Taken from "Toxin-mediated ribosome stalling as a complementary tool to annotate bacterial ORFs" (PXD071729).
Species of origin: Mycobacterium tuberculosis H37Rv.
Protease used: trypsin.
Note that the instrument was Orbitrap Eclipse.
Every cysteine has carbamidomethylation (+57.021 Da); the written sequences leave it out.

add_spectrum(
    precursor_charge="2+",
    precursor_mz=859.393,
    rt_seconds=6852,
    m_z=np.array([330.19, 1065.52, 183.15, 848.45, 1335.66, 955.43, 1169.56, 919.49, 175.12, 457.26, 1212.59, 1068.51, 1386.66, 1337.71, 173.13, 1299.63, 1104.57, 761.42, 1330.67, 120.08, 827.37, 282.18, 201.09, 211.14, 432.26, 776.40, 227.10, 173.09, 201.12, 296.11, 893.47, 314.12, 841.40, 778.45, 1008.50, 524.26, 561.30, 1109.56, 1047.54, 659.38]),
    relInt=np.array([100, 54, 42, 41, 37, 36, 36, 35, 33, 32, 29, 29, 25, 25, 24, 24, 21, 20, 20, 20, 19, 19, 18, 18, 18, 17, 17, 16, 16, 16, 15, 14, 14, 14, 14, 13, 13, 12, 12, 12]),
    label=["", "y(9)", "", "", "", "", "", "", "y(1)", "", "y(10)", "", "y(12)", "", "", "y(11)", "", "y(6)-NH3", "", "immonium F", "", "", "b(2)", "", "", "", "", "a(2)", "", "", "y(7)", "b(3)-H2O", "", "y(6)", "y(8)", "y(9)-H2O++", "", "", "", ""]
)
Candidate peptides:
- EAMSSFGDDTLFLER - 99%
Mods: none; Monoisotopic mass: 1716.7665 Da; Share of listed intensity explained: 31%; Protein match: Biotin-dependent 3-methylcrotonyl-coenzyme A carboxylase alpha1 subunit (accA1, P9WPQ3); Residues: 187-201; Protein's organism: Mycobacterium tuberculosis
Apparently also in the isolation window: AAAAELADWMQSPEGQASSLESIGR/3 at m/z 859.07, with y(4) 432.26, y(5) 561.30, y(8) 848.45, y(9) 919.49, y(10) 1047.54, y(11) 1104.57, y(13) 1330.67